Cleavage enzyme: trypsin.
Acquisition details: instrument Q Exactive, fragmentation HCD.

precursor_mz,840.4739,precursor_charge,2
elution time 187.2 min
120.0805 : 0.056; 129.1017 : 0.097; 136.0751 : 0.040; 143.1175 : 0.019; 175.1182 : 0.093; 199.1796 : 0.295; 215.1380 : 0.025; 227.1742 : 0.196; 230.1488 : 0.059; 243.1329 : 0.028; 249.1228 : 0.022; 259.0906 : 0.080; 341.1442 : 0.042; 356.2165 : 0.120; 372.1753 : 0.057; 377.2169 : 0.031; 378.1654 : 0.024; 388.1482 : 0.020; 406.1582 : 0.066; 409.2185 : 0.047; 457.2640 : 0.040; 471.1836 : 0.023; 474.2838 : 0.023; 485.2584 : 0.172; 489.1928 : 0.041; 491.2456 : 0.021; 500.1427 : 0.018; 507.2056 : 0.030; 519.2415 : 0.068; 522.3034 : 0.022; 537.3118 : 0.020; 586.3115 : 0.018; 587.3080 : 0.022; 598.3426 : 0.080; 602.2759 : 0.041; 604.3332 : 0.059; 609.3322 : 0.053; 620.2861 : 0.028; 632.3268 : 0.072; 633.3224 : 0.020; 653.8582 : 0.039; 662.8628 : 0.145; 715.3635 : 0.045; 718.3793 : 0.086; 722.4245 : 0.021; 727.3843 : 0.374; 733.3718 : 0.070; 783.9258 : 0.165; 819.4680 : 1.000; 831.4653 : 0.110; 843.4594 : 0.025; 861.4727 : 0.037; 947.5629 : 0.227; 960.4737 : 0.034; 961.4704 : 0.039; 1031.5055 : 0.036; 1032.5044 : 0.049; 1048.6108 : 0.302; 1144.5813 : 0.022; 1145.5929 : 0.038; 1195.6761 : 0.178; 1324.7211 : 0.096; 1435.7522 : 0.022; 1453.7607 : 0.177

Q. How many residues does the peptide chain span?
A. A total of 14 residues.

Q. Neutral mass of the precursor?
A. Taking the proton mass 1.00728 off the m/z and then multiplying by 2 gives 1678.933 Da.

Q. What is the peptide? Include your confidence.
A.
#1 IIEEFTKPLSLSFR [almost certain, 99%]

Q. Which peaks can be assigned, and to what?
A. y7+ at 819.4680, y12++ at 727.3843, y9+ at 1048.6108, a2+ at 199.1796, y8+ at 947.5629, b2+ at 227.1742, y10+ at 1195.6761, y12+ at 1453.7607, b4+ at 485.2584, y13++ at 783.9258, y11++ at 662.8628, b3+ at 356.2165, precursor-H2O++ at 831.4653, y11+ at 1324.7211, y1+ at 175.1182, y12-H2O++ at 718.3793, internal-EE at 259.0906, y10++ at 598.3426, b5+ at 632.3268, b6+ at 733.3718, internal-IEEF at 519.2415, internal-EEF at 406.1582, internal-TK at 230.1488, a5+ at 604.3332, internal-IEE at 372.1753, imm. F at 120.0805, y5+ at 609.3322, y3+ at 409.2185, b6-H2O+ at 715.3635, a4+ at 457.2640, y11-H2O++ at 653.8582, b7+ at 861.4727, internal-FTK at 377.2169, internal-EEFT at 507.2056, internal-IE at 243.1329, internal-IE-CO at 215.1380, b7-H2O+ at 843.4594, internal-EFT at 378.1654, y8++ at 474.2838, y12-H2O+ at 1435.7522, y4+ at 522.3034, internal-FT at 249.1228, internal-EEF-H2O at 388.1482

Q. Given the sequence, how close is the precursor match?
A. The error is +2.3 ppm relative to the theoretical m/z of 840.4720.

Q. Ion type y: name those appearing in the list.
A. y1, y3, y4, y5, y7, y8, y9, y10, y11, y12 and y13.

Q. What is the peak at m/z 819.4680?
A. Identity of m/z 819.4680: y7+ - the last 7 residues (PLSLSFR), charge 1+.

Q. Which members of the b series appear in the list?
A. b2, b3, b4, b5, b6 and b7.